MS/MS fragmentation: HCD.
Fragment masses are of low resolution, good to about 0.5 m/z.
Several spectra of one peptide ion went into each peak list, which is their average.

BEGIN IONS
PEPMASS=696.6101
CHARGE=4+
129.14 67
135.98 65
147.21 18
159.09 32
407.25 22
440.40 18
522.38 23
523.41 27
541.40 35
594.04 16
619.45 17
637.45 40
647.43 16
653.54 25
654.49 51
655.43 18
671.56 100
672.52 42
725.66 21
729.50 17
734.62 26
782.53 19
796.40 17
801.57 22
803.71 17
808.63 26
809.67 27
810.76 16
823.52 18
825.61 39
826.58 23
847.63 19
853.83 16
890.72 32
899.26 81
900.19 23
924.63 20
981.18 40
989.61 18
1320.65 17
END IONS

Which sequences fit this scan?
RGILTLK[Acetyl]YPIEHGIVNNWDDMEK - 99%

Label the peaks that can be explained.
899.26 y15²⁺
129.14 a1 or y1-H2O
135.98 imm(Y)
654.49 b6
981.18 b17²⁺
637.45 y5 or b6-NH3
541.40 b5
159.09 imm(W)
523.41 b5-H2O
808.63 b14-H2O²⁺
522.38 y4
407.25 y3
147.21 y1
440.40 b4
823.52 y6
655.43 b6+i
729.50 y12²⁺
1320.65 y11